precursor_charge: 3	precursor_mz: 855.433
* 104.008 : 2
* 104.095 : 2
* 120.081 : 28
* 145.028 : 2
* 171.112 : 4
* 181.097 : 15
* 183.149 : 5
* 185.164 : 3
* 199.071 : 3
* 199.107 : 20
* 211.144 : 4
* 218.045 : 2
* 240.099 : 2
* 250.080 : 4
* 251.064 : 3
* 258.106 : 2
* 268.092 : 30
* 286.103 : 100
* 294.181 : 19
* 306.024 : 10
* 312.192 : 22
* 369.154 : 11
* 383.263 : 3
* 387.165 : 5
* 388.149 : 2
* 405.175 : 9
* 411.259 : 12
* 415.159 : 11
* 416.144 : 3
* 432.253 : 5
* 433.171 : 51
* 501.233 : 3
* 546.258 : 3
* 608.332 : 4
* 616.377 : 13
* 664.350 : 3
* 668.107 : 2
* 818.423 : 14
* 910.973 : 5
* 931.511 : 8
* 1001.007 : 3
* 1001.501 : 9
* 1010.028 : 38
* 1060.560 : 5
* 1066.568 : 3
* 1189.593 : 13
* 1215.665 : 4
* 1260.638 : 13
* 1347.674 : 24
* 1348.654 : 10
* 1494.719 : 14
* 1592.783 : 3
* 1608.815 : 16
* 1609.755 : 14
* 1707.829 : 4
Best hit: [+42.0106]-ENFIPTIVNFSAEEISDAIREK, probability 0.85
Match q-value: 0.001 | From protein: Cytoplasmic dynein 1 heavy chain 1 (DYNC1H1, Q14204) | Location: 3345-3366 | Protein's organism: Homo sapiens | Observed mass: 2563.277 Da | Residues the ladder does not order: E1-N2, P5-T6, S16-D17, A18-I19, R20-K22
Explained peaks: {"432.253": "y3", "616.377": "y5", "818.423": "y7", "931.511": "y8", "1060.560": "y9", "1189.593": "y10", "1260.638": "y11", "1347.674": "y12", "1494.719": "y13", "1608.815": "y14", "1707.829": "y15", "910.973": "y16²⁺", "1010.028": "y18²⁺", "1066.568": "y19²⁺", "286.103": "b2", "433.171": "b3", "546.258": "b4", "1001.007": "y18-H2O²⁺", "1001.501": "y18-NH3²⁺", "268.092": "b2-H2O", "415.159": "b3-H2O", "416.144": "b3-NH3", "258.106": "a2", "405.175": "a3", "171.112": "int(PT-CO)", "181.097": "int(PT-H2O)", "183.149": "int(IP-CO)", "199.107": "int(PT)", "211.144": "int(IP)", "294.181": "int(IPT-H2O)", "312.192": "int(IPT)", "411.259": "int(PTIV)", "120.081": "imm(F)"}

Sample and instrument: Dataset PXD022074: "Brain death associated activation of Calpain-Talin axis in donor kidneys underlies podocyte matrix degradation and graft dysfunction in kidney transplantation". Species: Homo sapiens. Recorded for this sample: run type: fraction series; material: kidney cortex biopsy, pooled; fraction: gel slice 03. Protease: trypsin. Instrument: Q Exactive HF.